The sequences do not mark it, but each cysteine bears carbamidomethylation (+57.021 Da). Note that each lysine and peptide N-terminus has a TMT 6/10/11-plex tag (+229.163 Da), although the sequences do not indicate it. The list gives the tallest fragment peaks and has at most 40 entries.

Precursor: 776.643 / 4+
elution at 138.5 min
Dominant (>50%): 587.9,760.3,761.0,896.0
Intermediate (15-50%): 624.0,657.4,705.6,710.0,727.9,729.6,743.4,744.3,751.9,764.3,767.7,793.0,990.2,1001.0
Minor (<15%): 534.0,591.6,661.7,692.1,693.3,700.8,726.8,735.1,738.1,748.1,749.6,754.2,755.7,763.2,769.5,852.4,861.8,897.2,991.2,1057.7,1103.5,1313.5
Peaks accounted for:
990.2,y8
1103.5,y9 +L
1313.5,y11 +PL
657.4,y11++
700.8,y12++ +S
744.3,y13++ +S
793.0,y14++ +P
587.9,b8++
710.0,b10++ +PF
760.3,b11++ +T
852.4,b13++ +PS
896.0,b14++ +S
1001.0,b16++ +PL
743.4,b3 or y6
1057.7,b17++ or b7-H2O
751.9,precursor-H3PO4++++
991.2,y8 iso1
Rank 1: KGVSASSVPFTPSSPLLSCSQEGS(+79.97)R
How sure: uncertain, 45%
Also possible: KGVSASSVPFTPSSPLLSCS(+79.97)QEGSR (outside chance, 30%); KGVSASSVPFTPSSPLLS(+79.97)CSQEGSR (outside chance, 15%)
Species: Mus musculus | Observed mass: 3102.543 Da

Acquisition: Sample species: Mus musculus. Experimental condition: material: striatum; treatment: L-DOPA; extract: phosphopeptide enrichment (Fe-NTA). Digested with trypsin. Instrument: Orbitrap Fusion (fragmentation by CID). Fragment m/z values are accurate only to about 0.5.